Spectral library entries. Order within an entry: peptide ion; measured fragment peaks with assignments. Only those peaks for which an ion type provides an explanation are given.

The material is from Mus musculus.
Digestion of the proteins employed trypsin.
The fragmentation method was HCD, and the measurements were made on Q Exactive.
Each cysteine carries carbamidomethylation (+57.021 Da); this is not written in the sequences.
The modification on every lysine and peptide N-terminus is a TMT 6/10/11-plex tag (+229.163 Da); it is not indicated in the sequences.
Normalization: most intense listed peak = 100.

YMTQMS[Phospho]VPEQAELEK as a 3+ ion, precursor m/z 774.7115
m/z:230.171, I:100, label:cleaved tag;
m/z:376.276, I:64, label:y1;
m/z:953.443, I:40, label:b6-H3PO4;
m/z:505.319, I:38, label:y2;
m/z:618.404, I:31, label:y3;
m/z:753.381, I:31, label:b4;
m/z:227.103, I:28, label:int(PE);
m/z:355.162, I:24, label:int(PEQ);
m/z:625.323, I:21, label:b3;
m/z:747.446, I:20, label:y4;
m/z:1052.513, I:20, label:b7-H3PO4;
m/z:199.108, I:20, label:int(PE-CO);
m/z:393.234, I:19, label:b1;
m/z:818.483, I:18, label:y5;
m/z:524.275, I:18, label:b2;
m/z:725.386, I:8, label:a4;
m/z:884.421, I:7, label:b5;
m/z:487.310, I:7, label:y2-H2O;
m/z:607.312, I:6, label:b3-H2O;
m/z:426.199, I:6, label:int(PEQA);
m/z:1172.637, I:6, label:y8
Assignment confidence: 0.99